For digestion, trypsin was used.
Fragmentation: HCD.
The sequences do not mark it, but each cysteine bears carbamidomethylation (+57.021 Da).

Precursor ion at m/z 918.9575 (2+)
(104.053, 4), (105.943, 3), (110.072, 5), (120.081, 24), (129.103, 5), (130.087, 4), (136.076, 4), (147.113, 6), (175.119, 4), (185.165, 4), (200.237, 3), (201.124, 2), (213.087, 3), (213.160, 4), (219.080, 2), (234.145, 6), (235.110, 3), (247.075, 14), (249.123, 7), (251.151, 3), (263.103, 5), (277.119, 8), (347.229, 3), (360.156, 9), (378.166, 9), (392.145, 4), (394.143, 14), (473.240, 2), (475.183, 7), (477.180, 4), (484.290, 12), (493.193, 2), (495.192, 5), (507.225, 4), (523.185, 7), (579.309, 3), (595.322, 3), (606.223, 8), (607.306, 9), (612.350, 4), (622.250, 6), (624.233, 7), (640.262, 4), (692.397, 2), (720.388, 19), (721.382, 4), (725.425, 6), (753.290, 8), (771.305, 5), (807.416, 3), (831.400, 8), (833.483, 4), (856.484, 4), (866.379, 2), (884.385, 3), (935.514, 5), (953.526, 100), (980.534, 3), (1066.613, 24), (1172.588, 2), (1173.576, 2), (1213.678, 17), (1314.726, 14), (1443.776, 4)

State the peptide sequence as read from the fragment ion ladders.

The precursor sits at m/z 918.9575 with charge 2+, so the neutral mass is 1835.900 Da.

Series: y; read from: C-terminus; start: water plus a proton (19.018):
y1 147.113: +128.095 = K
y2 234.145: +87.032 = S
y3 347.229: +113.084 = L/I
y4 484.290: +137.061 = H
y5 612.350: +128.060 = Q
y6 725.425: +113.075 = L/I
y7 856.484: +131.059 = M
y8 953.526: +97.042 = P
y9 1066.613: +113.087 = L/I
y10 1213.678: +147.065 = F
y11 1314.726: +101.048 = T
y12 1443.776: +129.050 = E
What is left from the last y ion to MH+: 393.13 = a gap, not read here

Beginning at a proton (1.007), read the b ions from the N-terminus:
b2 247.075: +246.068 = a gap that may be D + M (this step gives no order)
b3 394.143: +147.068 = F
b4 523.185: +129.042 = E
b5 624.233: +101.048 = T
b6 771.305: +147.072 = F
b7 884.385: +113.080 = L/I

These singly charged ions give only part of the sequence: [246.068]FETFLPMLQHLSK. Mass does not tell L from I, so L stands for either.

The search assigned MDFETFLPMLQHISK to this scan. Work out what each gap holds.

- MD: calculated 246.067, observed 246.068
Whole peptide: calculated 1835.895 Da, measured 1835.900.

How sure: very strong
Identified fragments: 104.05 M immonium; 110.07 H immonium; 120.08 F immonium; 129.10 y_1-H2O; 130.09 y_1-NH3; 147.11 y_1; 201.12 internal IS; 219.08 a_2; 234.15 y_2; 235.11 internal DF-CO; 247.08 b_2; 249.12 internal TF; 251.15 internal HI; 263.10 internal DF; 277.12 internal FE; 347.23 y_3; 360.16 internal FET-H2O; 378.17 internal FET; 392.15 internal DFE; 394.14 b_3; 484.29 y_4; 493.19 internal DFET; 495.19 a_4; 523.19 b_4; 595.32 y_5-NH3; 606.22 b_5-H2O; 607.31 internal PMLQH; 612.35 y_5; 624.23 b_5; 720.39 internal PMLQHI; 725.43 y_6; 753.29 b_6-H2O; 771.31 b_6; 856.48 y_7; 866.38 b_7-H2O; 884.39 b_7; 935.51 y_8-H2O; 953.53 y_8; 1066.61 y_9; 1213.68 y_10; 1314.73 y_11; 1443.78 y_12